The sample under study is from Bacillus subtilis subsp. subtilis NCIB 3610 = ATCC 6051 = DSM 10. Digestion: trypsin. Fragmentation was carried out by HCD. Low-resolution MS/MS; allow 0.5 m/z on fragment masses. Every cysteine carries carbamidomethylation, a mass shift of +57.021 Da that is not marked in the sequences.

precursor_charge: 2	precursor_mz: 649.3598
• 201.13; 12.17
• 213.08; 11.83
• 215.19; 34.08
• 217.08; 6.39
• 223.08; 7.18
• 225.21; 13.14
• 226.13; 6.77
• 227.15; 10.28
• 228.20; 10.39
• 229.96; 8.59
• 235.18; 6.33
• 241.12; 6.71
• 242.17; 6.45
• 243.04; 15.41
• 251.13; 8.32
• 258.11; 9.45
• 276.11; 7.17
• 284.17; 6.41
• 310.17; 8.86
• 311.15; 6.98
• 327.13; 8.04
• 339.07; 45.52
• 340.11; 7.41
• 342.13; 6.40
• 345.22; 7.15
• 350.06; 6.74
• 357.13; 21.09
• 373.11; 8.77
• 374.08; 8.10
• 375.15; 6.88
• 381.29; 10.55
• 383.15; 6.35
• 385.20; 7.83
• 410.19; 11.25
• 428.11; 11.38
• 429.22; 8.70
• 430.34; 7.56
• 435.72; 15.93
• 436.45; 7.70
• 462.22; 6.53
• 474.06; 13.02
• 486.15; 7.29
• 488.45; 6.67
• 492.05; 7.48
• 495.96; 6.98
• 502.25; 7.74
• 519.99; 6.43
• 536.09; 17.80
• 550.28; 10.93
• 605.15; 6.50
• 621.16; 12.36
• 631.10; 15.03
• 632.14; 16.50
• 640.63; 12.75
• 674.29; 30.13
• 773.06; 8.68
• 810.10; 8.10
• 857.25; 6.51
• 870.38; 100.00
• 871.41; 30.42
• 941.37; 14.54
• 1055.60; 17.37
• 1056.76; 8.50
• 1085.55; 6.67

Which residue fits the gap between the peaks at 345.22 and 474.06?
A gap of 128.84 fits glutamate (E), residue mass 129.04.

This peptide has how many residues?
12 residues long.

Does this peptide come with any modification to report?
None.

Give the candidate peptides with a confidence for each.
* ELNAPVSIEAVR	0.99

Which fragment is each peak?
215.19: a2
243.04: b2
327.13: y3-H2O
339.07: b3-H2O
345.22: y3
357.13: b3
410.19: b4-H2O
428.11: b4
435.72: y8++
462.22: y9-H2O++
474.06: y4
674.29: y6
870.38: y8
871.41: y8 isotope
941.37: y9
1055.60: y10
1056.76: y10 isotope

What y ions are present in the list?
y3, y4, y6, y8, y9 and y10.

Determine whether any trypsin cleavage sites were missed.
None were missed.

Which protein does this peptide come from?
Transcriptional regulatory protein YxdJ (yxdJ, P42421), residues 208 to 219.

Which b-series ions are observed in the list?
b2, b3 and b4.